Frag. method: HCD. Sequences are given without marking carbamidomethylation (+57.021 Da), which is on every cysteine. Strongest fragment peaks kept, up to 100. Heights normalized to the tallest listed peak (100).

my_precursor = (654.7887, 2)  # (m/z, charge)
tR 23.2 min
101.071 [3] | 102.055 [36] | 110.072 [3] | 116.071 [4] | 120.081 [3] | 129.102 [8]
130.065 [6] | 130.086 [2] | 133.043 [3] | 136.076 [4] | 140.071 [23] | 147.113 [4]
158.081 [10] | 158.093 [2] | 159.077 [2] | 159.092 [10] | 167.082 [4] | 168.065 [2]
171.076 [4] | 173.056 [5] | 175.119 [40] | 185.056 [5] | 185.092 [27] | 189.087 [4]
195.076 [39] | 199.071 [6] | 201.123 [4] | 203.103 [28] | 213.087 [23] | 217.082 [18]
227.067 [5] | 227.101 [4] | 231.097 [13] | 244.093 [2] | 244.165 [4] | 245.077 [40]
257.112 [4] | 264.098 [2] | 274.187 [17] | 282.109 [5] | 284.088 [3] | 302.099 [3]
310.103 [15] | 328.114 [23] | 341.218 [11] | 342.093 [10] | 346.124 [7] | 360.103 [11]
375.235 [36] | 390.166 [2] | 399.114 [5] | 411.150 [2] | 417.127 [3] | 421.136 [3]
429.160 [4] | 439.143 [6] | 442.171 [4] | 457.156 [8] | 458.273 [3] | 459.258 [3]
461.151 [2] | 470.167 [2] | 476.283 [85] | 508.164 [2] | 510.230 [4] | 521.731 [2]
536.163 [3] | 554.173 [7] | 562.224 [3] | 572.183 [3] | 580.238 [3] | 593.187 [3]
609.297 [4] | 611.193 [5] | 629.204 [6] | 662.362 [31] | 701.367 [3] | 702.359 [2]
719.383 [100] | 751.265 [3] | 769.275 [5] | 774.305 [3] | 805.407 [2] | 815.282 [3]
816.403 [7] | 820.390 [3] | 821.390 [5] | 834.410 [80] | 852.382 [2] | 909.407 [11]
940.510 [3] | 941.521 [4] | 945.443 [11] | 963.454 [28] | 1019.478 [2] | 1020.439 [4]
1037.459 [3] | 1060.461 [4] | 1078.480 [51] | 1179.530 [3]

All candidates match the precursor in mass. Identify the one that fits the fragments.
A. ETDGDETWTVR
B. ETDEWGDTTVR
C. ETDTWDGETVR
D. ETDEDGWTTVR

The answer is D.

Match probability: 99%
Assignments: 102.06 -> a1 | 158.09 -> y1-NH3 | 159.09 -> imm(W) | 173.06 -> int(DG) | 175.12 -> y1 | 189.09 -> int(TD-CO) | 199.07 -> int(TD-H2O) | 201.12 -> int(TV) | 203.10 -> a2 | 213.09 -> b2-H2O | 217.08 -> int(TD) | 227.07 -> int(DE-H2O) | 231.10 -> b2 | 245.08 -> int(DE) | 274.19 -> y2 | 284.09 -> int(EDG-H2O) | 302.10 -> int(EDG) | 328.11 -> b3-H2O | 342.09 -> int(DED-H2O) | 346.12 -> b3 | 360.10 -> int(DED) | 375.24 -> y3 | 417.13 -> int(DEDG) | 457.16 -> b4-H2O | 458.27 -> y4-H2O | 459.26 -> y4-NH3 | 461.15 -> int(TDED) | 476.28 -> y4 | 572.18 -> b5-H2O | 629.20 -> b6-H2O | 662.36 -> y5 | 701.37 -> y6-H2O | 702.36 -> y6-NH3 | 719.38 -> y6 | 815.28 -> b7-H2O | 816.40 -> y7-H2O | 834.41 -> y7 | 945.44 -> y8-H2O | 963.45 -> y8 | 1060.46 -> y9-H2O | 1078.48 -> y9 | 1179.53 -> y10